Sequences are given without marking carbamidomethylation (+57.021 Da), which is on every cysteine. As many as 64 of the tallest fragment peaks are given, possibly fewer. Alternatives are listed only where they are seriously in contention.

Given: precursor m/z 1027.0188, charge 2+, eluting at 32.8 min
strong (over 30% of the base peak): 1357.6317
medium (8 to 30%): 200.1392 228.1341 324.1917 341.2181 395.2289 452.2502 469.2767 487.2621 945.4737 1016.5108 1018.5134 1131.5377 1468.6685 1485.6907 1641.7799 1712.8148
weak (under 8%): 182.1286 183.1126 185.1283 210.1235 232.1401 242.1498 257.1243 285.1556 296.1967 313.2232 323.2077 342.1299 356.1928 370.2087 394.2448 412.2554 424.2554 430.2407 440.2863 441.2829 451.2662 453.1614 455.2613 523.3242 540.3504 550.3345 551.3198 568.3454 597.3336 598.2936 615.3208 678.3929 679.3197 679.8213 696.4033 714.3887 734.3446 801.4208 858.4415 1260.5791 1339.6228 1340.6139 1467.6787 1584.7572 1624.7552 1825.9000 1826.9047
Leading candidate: QVLAGVQPEDASGSVQGPTGR
Confidence: confident
Other candidates: none
Mass error: -0.3 ppm | Bonds covered: 17 of 20 | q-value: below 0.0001 | Source protein: AMP-dependent synthetase/ligase domain-containing protein (CTHT_0028540, G0S7R4) | Position in protein: 110-130 | Order taken from the database: Q1-V2, P18-T19, G20-R21
Assigned peaks: 232.1401 y(2); 430.2407 y(4); 487.2621 y(5); 615.3208 y(6); 714.3887 y(7); 801.4208 y(8); 858.4415 y(9); 945.4737 y(10); 1016.5108 y(11); 1131.5377 y(12); 1260.5791 y(13); 1357.6317 y(14); 679.3197 y(14)^2; 1485.6907 y(15); 1584.7572 y(16); 1641.7799 y(17); 1712.8148 y(18); 1825.9000 y(19); 228.1341 b(2); 341.2181 b(3); 412.2554 b(4); 469.2767 b(5); 568.3454 b(6); 696.4033 b(7); 598.2936 y(6)-17; 1340.6139 y(14)-17; 1467.6787 y(15)-18; 1468.6685 y(15)-17; 734.3446 y(15)-18^2; 1624.7552 y(17)-17; 210.1235 b(2)-18; 323.2077 b(3)-18; 324.1917 b(3)-17; 394.2448 b(4)-18; 395.2289 b(4)-17; 451.2662 b(5)-18; 452.2502 b(5)-17; 550.3345 b(6)-18; 551.3198 b(6)-17; 678.3929 b(7)-18; 200.1392 a(2); 313.2232 a(3); 441.2829 a(5); 540.3504 a(6); 1018.5134 parent-17^2; 185.1283 int. LA; 242.1498 int. LAG; 285.1556 int. GVQ; 342.1299 int. PED; 356.1928 int. AGVQ; 679.8213 y(14)^2 13C; 1826.9047 y(19) 13C

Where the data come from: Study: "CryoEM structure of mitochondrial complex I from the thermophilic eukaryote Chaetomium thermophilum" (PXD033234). Sampled organism(s): Thermochaetoides thermophila. Experimental condition: material: purified mitochondrial complex I. The digestion used trypsin. Note that the data were acquired on Orbitrap Fusion Lumos with HCD fragmentation.